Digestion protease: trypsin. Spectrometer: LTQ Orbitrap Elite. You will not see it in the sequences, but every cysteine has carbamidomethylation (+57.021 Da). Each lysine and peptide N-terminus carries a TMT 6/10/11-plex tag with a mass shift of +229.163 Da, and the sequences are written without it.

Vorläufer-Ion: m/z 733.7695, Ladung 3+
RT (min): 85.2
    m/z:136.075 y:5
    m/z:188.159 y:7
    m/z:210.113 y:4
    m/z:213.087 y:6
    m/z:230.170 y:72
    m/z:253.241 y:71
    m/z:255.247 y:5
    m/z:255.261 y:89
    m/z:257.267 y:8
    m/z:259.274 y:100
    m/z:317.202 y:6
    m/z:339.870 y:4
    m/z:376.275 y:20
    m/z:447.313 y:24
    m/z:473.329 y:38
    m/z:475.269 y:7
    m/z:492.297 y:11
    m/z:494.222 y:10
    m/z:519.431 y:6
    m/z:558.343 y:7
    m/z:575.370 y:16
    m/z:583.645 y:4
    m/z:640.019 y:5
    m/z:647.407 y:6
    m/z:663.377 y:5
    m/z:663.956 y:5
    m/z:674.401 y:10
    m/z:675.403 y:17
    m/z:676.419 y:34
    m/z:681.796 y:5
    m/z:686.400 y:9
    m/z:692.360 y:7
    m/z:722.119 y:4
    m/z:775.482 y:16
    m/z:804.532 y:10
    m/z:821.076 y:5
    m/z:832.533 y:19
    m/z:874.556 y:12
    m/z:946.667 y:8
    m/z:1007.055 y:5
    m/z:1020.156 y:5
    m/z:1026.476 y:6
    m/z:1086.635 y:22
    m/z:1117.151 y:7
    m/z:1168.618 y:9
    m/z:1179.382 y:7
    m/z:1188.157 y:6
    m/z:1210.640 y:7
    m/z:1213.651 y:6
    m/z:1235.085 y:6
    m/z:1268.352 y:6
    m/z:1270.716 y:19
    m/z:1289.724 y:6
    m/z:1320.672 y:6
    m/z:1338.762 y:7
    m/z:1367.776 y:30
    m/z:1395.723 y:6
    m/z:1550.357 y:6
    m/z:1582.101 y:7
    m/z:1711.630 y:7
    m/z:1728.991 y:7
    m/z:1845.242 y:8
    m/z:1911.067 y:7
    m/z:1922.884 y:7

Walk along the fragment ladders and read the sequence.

A precursor at m/z 733.7695 with charge 3+ means a neutral mass of 2198.287 Da.

y series, reading in from the C-terminus, initial value water plus a proton (19.018):
y1 376.275: +357.257 = K(+229.16)
y2 447.313: +71.038 = A
y3 575.370: +128.057 = Q
y4 676.419: +101.049 = T
y5 775.482: +99.063 = V
y6 874.556: +99.074 = V
y8 1086.635: +212.079 = a gap that could be D + P
y10 1270.716: +184.081 = a gap that could be P + S
y11 1367.776: +97.060 = P
Last y -> MH+ (whole peptide): 831.52 = an open gap

Reading from the N-terminal end, the b series starts at a proton (1.007):
b1 317.202: +316.195 = S with the terminal +229.16
b3 475.269: +158.067 = a gap that could be A + S, or G + T
b4 832.533: +357.264 = K(+229.16)

From these steps alone: S[158.067 Da]KP[184.081 Da][212.079 Da]VVTQAK.

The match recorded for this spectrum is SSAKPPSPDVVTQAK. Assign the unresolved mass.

SA weighs 158.069, for the gap of 158.067.
PS weighs 184.085, for the gap of 184.081.
PD weighs 212.080, for the gap of 212.079.
The whole peptide comes to 2198.288 Da, against 2198.287 measured.

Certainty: almost certain
Fragment annotation:
mz,ion
376.28,y1
447.31,y2
575.37,y3
676.42,y4
775.48,y5
874.56,y6
1086.64,y8
1270.72,y10
1367.78,y11
317.20,b1
475.27,b3
832.53,b4
663.38,b9^2+
558.34,y3-NH3
804.53,a4
494.22,int PPSPD
230.17,intact tag